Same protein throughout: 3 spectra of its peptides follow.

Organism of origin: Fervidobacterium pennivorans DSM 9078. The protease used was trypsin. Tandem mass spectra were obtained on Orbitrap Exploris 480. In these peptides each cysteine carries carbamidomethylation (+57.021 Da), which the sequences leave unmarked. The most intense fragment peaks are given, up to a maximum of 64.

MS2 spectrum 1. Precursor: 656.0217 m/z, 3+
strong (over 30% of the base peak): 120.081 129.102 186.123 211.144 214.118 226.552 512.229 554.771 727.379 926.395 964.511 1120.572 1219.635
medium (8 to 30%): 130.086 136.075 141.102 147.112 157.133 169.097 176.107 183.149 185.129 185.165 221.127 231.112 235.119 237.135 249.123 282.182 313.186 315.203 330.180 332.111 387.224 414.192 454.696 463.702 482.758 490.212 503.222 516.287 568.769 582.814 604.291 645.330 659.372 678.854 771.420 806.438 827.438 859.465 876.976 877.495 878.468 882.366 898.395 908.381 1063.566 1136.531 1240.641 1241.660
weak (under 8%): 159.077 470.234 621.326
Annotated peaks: a2 (186.123), y11 (1120.572), b2 (214.118), y12 (1219.635), y14 2+ (727.379), imm. F (120.081), y13 2+ (678.854), y6 (645.330), y5 (516.287), b3 (313.186), y8 (859.465), y17 2+ (876.976), y16 2+ (827.438)
Top hit: NVVISPHVGGFTIEGQVGR (near certain)

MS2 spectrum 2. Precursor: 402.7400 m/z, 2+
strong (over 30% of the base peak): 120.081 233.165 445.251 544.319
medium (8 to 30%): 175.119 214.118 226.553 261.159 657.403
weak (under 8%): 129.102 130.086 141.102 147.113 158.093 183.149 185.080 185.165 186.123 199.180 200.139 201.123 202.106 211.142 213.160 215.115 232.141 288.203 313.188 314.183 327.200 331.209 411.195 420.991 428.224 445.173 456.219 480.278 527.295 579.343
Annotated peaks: imm. F (120.081), y5 (544.319), a2 (233.165), y4 (445.251), b2 (261.159), y6 (657.403), y1 (175.119), internal VN (214.118), y3 (331.209), y4-NH3 (428.224), y2 (232.141), y3-NH3 (314.183), internal LV-CO (185.165), internal VN-CO (186.123), y1-NH3 (158.093), y2-NH3 (215.115), y5-NH3 (527.295), internal LV (213.160), internal VNV (313.188), internal LVN (327.200)
Top hit: FLVNVGR (near certain)

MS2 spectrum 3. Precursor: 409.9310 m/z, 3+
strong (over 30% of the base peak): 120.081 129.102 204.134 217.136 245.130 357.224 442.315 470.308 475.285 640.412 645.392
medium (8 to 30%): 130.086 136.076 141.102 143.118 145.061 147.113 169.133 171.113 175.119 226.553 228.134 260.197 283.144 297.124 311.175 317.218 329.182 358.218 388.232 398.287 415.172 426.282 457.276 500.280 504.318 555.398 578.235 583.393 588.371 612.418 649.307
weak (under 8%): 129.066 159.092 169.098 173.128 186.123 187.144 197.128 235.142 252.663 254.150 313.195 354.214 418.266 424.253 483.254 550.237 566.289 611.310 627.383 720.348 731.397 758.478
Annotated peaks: b4 (470.308), b6 (640.412), y5 (475.285), y7 (645.392), y1-H2O (129.102), a4 (442.315), y2 (204.134), b2-NH3 2+ (120.081), b3 (357.224), y1 (147.113), internal LG-CO (143.118), b10-NH3 2+ (504.318), y3 (317.218), internal GLG (228.134), internal LG (171.113), y5-H2O (457.276), y1-NH3 (130.086), internal GLGT (329.182), b5 (583.393), y6 (588.371), a5 (555.398), a6 (612.418), y7-H2O (627.383), y4 (418.266), y2-H2O (186.123), y8 (758.478)
Top hit: RVTILGLGTIGK (near certain)

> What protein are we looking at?
Phosphoglycerate dehydrogenase-like oxidoreductase (Ferpe_0822, H9UBP5).

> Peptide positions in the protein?
RVTILGLGTIGK (146-157), FLVNVGR (226-232), NVVISPHVGGFTIEGQVGR (281-299).

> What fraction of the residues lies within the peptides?
Of the 326 residues in the protein, the peptides cover 38, or 12%.